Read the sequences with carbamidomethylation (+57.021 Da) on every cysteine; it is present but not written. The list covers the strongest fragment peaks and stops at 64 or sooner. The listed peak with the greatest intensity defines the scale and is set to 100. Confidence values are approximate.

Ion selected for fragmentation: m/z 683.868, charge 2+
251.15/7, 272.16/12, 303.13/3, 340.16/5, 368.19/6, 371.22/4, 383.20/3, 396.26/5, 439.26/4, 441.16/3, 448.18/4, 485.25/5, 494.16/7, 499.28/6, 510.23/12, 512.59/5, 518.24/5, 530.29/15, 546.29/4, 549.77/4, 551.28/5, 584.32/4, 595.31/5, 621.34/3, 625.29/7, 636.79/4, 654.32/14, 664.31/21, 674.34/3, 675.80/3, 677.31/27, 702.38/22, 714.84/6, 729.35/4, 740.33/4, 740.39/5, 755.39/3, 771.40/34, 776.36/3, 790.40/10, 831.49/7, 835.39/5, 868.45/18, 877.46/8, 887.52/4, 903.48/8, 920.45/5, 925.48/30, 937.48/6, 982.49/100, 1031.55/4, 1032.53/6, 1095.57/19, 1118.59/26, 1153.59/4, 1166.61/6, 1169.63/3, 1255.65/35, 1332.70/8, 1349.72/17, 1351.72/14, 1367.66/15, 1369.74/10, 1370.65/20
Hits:
1. SIALGGPPGSGTGAPK (confident)
Modifications: none
Chemical formula: C59H99N17O20
Theoretical neutral mass: 1365.7252 Da
Share of listed intensity explained: 35%
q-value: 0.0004
Taxon: Mus musculus
Precursor neutral mass: 1365.721 Da
Peptide ends: one end was not made by the enzyme
Matched peaks:
- 982.49: y12
- 771.40: y9
- 925.48: y11
- 1095.57: y13
- 868.45: y10
- 530.29: y6
- 272.16: b3
- 499.28: b6
- 1166.61: y14
- 674.34: y8

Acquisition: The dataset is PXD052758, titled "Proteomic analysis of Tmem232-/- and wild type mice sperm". The sample analysed here came from Mus musculus. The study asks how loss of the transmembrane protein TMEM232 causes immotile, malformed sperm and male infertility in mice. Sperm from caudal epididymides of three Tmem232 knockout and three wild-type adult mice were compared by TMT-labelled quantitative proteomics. Conditions of this sample: material: sperm from caudal epididymis; time: 8 weeks old; multiplexed genotypes: Tmem232 knockout and wild type. The peptides result from digestion with trypsin. Data were collected on timsTOF Pro. Fragments with a clear isotope pattern were recalculated as singly charged ions.